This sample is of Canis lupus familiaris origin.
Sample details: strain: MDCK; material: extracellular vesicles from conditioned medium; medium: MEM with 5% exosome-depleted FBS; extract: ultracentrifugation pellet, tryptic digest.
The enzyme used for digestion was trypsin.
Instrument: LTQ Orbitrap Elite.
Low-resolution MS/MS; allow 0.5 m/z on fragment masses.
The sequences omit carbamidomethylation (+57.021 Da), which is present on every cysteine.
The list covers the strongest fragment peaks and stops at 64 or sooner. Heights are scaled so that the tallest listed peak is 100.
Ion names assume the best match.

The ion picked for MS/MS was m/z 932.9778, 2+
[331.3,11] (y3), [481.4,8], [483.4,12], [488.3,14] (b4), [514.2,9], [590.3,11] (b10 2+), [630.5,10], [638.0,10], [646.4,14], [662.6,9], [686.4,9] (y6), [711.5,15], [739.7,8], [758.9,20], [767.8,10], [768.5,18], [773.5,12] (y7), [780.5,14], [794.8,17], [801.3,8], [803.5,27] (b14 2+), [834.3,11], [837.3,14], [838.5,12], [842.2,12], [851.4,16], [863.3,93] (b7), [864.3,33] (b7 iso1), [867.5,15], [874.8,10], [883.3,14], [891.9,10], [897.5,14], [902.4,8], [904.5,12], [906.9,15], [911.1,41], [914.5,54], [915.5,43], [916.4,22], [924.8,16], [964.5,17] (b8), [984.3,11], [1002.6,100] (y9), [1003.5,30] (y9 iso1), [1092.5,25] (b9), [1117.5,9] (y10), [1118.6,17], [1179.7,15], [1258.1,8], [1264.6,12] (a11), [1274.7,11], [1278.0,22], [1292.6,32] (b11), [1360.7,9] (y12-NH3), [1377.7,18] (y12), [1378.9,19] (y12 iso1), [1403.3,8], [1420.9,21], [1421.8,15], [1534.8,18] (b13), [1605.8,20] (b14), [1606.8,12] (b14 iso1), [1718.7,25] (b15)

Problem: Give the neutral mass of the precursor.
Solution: 1863.941 Da, found by subtracting 1.00728 from the m/z and multiplying the difference by 2.

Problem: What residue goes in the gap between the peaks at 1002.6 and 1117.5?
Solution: The spacing comes out at 114.9. That corresponds to aspartate (D), residue mass 115.0.

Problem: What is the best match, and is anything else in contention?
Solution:
1) TRETPYDTQSLQNALK - 0.99

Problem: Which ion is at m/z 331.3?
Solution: The peak at m/z 331.3 is assigned to y3, which represents the last 3 residues (ALK), charge 1+.

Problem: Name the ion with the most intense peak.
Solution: mz=1002.6; ion=y9; description=the last 9 residues (TQSLQNALK), charge 1+